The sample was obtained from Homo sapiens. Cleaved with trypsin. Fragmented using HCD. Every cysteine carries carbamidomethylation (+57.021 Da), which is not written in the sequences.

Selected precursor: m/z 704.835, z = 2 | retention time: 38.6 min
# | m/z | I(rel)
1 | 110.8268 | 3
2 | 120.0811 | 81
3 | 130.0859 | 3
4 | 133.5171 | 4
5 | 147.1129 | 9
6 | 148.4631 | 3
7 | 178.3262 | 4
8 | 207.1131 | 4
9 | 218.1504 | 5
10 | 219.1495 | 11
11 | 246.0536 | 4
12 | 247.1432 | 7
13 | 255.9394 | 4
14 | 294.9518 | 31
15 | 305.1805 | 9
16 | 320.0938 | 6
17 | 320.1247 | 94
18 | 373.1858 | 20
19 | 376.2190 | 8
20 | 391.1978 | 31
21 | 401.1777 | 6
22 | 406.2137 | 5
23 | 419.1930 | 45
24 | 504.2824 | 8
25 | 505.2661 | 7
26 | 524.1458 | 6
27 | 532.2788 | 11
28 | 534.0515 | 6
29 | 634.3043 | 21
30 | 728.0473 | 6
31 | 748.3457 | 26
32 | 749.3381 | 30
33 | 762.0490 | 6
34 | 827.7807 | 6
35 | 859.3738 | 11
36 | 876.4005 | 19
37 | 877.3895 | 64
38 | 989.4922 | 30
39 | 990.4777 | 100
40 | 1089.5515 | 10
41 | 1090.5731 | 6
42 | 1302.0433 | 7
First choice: GDFVLQ[Deamidated]NEEASAK (prob. 60%); or GDFVLQN[Deamidated]EEASAK (prob. 35%)
Positional isomers that this scan does not fully resolve.
Source protein: Guanylate-binding protein 4 (GBP4, Q96PP9) | Position in protein: 407-419 | Measured neutral mass: 1407.655 Da
Peak assignments (top candidate):
| m/z | ion |
|---|---|
| 120.08 | imm F |
| 130.09 | y1-NH3 |
| 147.11 | y1 |
| 218.15 | y2 |
| 219.15 | int(FV-CO) |
| 247.14 | int(FV) |
| 305.18 | y3 |
| 320.12 | b3 |
| 376.22 | y4 |
| 391.20 | a4 |
| 401.18 | b4-H2O |
| 419.19 | b4 |
| 504.28 | a5 |
| 505.27 | y5 |
| 532.28 | b5 |
| 634.30 | y6 |
| 748.35 | y7 |
| 859.37 | y8-H2O |
| 877.39 | y8 |
| 990.48 | y9 |
| 1089.55 | y10 |